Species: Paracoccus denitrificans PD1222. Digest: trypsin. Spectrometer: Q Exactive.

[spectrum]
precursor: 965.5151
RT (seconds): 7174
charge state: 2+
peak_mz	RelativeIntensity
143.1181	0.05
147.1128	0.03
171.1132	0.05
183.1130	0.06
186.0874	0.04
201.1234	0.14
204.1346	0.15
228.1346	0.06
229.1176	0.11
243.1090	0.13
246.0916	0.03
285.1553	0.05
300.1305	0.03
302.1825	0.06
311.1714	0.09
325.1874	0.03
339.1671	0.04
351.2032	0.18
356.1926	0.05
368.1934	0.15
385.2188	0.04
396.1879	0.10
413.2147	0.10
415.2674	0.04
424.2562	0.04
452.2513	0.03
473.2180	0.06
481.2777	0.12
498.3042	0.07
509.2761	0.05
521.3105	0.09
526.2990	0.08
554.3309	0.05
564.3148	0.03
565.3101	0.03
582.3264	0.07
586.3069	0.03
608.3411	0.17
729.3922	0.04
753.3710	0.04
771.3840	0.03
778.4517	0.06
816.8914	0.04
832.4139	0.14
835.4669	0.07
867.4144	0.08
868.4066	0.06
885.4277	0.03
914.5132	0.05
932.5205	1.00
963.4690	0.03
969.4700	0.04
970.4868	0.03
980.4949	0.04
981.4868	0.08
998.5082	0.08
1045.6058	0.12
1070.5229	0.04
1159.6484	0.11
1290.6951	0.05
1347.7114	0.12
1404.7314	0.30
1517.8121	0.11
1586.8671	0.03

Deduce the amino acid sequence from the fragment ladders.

Neutral mass 1929.016 Da (precursor m/z 965.5151, 2+).

With water plus a proton (19.018) as the starting point, the y ladder from the C-terminus reads:
y1 147.1128: +128.0950 = K
y2 204.1346: +57.0218 = G
y3 351.2032: +147.0686 = F
y5 521.3105: +170.1073 = a gap consistent with A + V, or G + L/I
y6 608.3411: +87.0306 = S
y8 778.4517: +170.1106 = a gap consistent with A + V, or G + L/I
y9 835.4669: +57.0152 = G
y10 932.5205: +97.0536 = P
y11 1045.6058: +113.0853 = L/I
y12 1159.6484: +114.0426 = N
y13 1290.6951: +131.0467 = M
y14 1347.7114: +57.0163 = G
y15 1404.7314: +57.0200 = G
y16 1517.8121: +113.0807 = L/I
Mass difference, last y ion to MH+: 412.21 = an unassigned stretch

The b ladder begins at 1.007 (a proton) and is read from the N-terminus:
b2 171.1132: +170.1059 = a gap consistent with A + V, or G + L/I
b3 228.1346: +57.0214 = G
b4 285.1553: +57.0207 = G
b5 413.2147: +128.0594 = Q
b6 526.2990: +113.0843 = L/I
b? 771.3840: +245.0850 = a gap consistent with M + N
b? 885.4277: +114.0437 = N
b? 998.5082: +113.0805 = L/I

What the steps support is [gap 170.1059]GGQLGGMNLPG[gap 170.1106]S[gap 170.1073]FGK; they leave the rest open. Any L could be I.

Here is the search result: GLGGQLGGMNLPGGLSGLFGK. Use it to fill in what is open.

GL accounts for the 170.1059 gap (calc. 170.106).
GL accounts for the 170.1106 gap (calc. 170.106).
GL accounts for the 170.1073 gap (calc. 170.106).
Total: 1929.014 Da calculated, 1929.016 Da from the precursor.

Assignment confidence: firm
Fragment assignments: 143.1181 -> a2, 147.1128 -> y1, 171.1132 -> b2, 183.1130 -> int. LS-H2O, 186.0874 -> int. GQ, 201.1234 -> int. LS, 204.1346 -> y2, 228.1346 -> b3, 243.1090 -> int. GGQ, 246.0916 -> int. MN, 285.1553 -> b4, 325.1874 -> int. NLP, 351.2032 -> y3, 356.1926 -> int. LGGQ, 385.2188 -> a5, 396.1879 -> b5-NH3, 413.2147 -> b5, 498.3042 -> a6, 509.2761 -> b6-NH3, 521.3105 -> y5, 526.2990 -> b6, 565.3101 -> b7-H2O, 608.3411 -> y6, 753.3710 -> b9-H2O, 771.3840 -> b9, 778.4517 -> y8, 835.4669 -> y9, 867.4144 -> b10-H2O, 868.4066 -> b10-NH3, 885.4277 -> b10, 914.5132 -> y10-H2O, 932.5205 -> y10, 980.4949 -> b11-H2O, 981.4868 -> b11-NH3, 998.5082 -> b11, 1045.6058 -> y11, 1159.6484 -> y12, 1290.6951 -> y13, 1347.7114 -> y14, 1404.7314 -> y15, 1517.8121 -> y16